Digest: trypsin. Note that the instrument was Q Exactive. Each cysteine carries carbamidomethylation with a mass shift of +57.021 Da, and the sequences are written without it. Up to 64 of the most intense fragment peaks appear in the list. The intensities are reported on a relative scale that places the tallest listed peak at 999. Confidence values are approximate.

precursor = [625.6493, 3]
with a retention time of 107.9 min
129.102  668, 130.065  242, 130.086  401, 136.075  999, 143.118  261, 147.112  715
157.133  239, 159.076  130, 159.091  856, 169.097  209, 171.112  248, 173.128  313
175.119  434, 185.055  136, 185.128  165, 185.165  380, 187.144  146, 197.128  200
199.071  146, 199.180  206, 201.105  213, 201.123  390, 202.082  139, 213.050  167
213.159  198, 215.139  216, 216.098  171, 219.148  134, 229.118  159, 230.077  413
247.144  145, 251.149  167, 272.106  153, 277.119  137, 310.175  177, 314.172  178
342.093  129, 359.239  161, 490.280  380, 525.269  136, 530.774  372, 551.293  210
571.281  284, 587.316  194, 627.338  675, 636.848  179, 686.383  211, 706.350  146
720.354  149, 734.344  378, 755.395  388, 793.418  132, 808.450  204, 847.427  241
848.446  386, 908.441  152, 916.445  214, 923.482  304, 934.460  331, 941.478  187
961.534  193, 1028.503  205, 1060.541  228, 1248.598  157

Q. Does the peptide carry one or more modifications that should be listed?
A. No.

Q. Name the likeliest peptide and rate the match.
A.
- ARVDEYLSWQHMAIR: very strong, 99%

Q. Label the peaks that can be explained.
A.
- Imm-Y, 136.08
- Imm-W, 159.09
- y(1), 175.12
- y(5)^2, 314.17
- y(3), 359.24
- y(4), 490.28
- b(5), 571.28
- y(5), 627.34
- a(6), 706.35
- b(6), 734.34
- y(6), 755.40
- b(7), 847.43
- b(8)-H2O, 916.45
- b(8), 934.46
- y(7), 941.48
- y(8), 1028.50
- b(10), 1248.60

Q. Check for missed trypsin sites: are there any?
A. The enzyme failed to cut after R2, giving a count of 1.